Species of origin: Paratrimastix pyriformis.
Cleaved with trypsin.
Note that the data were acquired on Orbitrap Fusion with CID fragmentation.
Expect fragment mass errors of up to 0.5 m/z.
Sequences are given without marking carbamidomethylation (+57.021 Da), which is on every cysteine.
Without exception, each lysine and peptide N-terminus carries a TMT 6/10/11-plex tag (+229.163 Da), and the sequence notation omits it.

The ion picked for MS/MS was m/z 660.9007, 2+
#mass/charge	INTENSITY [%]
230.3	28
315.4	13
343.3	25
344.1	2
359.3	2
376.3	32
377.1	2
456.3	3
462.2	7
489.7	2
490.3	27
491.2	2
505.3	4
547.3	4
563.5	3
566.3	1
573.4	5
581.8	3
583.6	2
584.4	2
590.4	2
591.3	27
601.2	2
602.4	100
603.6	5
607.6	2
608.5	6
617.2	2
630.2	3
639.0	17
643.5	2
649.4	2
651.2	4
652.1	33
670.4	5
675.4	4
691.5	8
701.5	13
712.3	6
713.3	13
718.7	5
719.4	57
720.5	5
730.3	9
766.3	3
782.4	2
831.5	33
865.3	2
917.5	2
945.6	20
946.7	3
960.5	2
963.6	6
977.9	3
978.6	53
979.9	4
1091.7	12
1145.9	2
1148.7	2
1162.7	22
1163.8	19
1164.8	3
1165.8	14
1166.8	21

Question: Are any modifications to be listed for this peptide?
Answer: No modifications to list.

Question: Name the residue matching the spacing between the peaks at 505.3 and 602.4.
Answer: The peaks are 97.1 apart, matching proline (P) with residue mass 97.1.

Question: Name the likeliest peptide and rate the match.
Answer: LFTQPEK 0.99

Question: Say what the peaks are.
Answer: 315.4 -> a1; 343.3 -> b1; 359.3 -> y1-NH3; 376.3 -> y1; 489.7 -> y6(2+); 490.3 -> b2; 491.2 -> b2 M+1; 505.3 -> y2; 563.5 -> a3; 573.4 -> b3-H2O; 591.3 -> b3; 602.4 -> y3; 652.1 -> precursor-H2O(2+); 691.5 -> a4; 701.5 -> b4-H2O; 719.4 -> b4; 720.5 -> b4 M+1; 730.3 -> y4; 831.5 -> y5; 945.6 -> b6; 946.7 -> b6 M+1; 960.5 -> y6-H2O; 978.6 -> y6

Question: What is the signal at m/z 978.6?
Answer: The signal at m/z 978.6 corresponds to y6, namely the last 6 residues (FTQPEK), charge 1+.

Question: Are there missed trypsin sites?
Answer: It has none.